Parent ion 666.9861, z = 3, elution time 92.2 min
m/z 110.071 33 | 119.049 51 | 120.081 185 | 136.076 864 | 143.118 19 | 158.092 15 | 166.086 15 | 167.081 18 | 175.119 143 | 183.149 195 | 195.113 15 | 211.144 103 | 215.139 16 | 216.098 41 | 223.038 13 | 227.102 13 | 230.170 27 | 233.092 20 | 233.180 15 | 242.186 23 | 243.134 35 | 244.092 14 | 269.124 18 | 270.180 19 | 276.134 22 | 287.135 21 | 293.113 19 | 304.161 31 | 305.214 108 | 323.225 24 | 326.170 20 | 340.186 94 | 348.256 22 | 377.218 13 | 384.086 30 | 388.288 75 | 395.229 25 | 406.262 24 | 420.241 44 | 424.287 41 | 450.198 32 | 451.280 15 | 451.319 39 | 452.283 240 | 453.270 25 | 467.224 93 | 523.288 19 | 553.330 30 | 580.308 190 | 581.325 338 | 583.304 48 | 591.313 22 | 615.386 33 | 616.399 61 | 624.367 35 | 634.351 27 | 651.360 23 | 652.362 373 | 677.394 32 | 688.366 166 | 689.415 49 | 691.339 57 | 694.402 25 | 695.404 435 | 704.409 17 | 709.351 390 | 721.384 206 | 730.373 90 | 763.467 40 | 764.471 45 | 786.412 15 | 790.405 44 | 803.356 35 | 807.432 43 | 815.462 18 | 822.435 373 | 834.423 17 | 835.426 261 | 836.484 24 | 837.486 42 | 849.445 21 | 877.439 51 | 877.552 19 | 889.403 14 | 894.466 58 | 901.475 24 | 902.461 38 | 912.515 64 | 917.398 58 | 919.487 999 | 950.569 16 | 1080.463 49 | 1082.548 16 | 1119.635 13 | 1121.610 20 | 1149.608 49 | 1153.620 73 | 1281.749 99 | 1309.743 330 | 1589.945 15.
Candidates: {"[TMTpro]-FEAC[Trioxidation]NYPLELYER": "probable"}
Share of listed intensity explained: 62%
Bond coverage: 12 of 12
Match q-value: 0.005
From protein: Protein kinase C gamma type (Prkcg, P63319)
Residues: 302-314
Protein's organism: Rattus norvegicus
Order not shown by the fragments: none
Matched peaks: 120.081 is imm(F) | 136.076 is imm(Y) | 158.092 is y(1)-NH3 | 175.119 is y(1) | 183.149 is internal PL-CO | 211.144 is internal PL | 215.139 is internal LE-CO | 223.038 is internal AC[Trioxidation] | 243.134 is internal LE | 287.135 is y(2)-NH3 | 293.113 is internal YE | 304.161 is y(2) | 305.214 is intact tag | 340.186 is internal PLE | 424.287 is a(1) | 450.198 is y(3)-NH3 | 452.283 is b(1) | 453.270 is internal PLEL | 467.224 is y(3) | 553.330 is a(2) | 580.308 is y(4) | 581.325 is b(2) | 624.367 is a(3) | 634.351 is b(3)-H2O | 652.362 is b(3) | 691.339 is y(5)-H2O | 709.351 is y(5) | 803.356 is b(4) | 822.435 is y(6) | 889.403 is a(5) | 901.475 is y(7)-H2O | 902.461 is y(7)-NH3 | 917.398 is b(5) | 919.487 is y(7) | 1080.463 is b(6) | 1082.548 is y(8)

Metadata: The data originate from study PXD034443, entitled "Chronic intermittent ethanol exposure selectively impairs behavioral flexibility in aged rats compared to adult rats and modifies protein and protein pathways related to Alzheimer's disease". This one is from Rattus norvegicus. Sample conditions: material: hippocampus; time: aged (70 weeks old at start); tmt mix: ethanol gavage and water gavage rats; fraction: 16. The proteins had been digested by trypsin. Instrument = Q Exactive HF.